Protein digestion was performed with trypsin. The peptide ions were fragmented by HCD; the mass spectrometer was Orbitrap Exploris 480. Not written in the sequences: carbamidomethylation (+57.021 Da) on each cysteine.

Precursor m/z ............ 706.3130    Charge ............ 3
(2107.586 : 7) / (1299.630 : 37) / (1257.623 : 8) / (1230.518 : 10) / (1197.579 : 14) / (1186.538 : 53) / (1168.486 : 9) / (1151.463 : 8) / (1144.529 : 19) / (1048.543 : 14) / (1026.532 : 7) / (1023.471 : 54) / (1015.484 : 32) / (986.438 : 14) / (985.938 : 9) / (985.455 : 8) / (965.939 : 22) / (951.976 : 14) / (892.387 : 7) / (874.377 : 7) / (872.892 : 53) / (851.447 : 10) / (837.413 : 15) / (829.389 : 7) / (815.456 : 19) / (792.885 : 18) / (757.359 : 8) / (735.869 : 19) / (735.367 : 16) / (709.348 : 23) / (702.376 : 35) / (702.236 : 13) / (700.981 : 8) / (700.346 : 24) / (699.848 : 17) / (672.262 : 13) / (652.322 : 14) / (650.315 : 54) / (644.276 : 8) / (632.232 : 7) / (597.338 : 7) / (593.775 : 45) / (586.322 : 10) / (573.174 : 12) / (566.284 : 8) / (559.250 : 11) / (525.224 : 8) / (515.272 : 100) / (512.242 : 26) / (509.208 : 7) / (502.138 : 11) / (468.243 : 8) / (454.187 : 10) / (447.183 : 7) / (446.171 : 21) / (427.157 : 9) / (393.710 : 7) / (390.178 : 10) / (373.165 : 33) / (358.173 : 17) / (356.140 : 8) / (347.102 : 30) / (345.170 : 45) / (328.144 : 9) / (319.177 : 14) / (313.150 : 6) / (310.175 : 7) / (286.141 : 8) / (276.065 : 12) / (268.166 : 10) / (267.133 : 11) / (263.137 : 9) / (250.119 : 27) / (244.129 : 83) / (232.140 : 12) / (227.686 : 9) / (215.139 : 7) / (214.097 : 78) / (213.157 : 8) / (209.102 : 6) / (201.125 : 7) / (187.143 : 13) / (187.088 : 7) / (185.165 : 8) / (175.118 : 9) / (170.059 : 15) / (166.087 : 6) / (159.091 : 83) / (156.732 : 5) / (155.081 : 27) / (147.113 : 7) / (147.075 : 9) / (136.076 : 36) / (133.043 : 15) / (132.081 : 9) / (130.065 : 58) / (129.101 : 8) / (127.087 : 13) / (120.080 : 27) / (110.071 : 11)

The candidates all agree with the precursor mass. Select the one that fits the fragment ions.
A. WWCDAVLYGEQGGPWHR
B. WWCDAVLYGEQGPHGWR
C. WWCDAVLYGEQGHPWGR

Final answer: C, WWCDAVLYGEQGHPWGR.

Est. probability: 0.90
Peak labels:
  110.071 imm(H)
  133.043 imm(C(cam))
  136.076 imm(Y)
  159.091 imm(W)
  175.118 y1
  232.140 y2
  276.065 CD internal
  286.141 DAV internal
  345.170 a2
  347.102 CDA internal
  373.165 b2
  446.171 CDAV internal
  512.242 y9++
  515.272 y4
  593.775 y10++
  650.315 y11++
  652.322 y5
  699.848 y12++
  700.346 y12++ isotope
  709.348 y6
  735.367 y13++
  735.869 y13++ isotope
  792.885 y14++
  837.413 y7
  872.892 y15++
  965.939 y16++
  1023.471 y9
  1186.538 y10
  1299.630 y11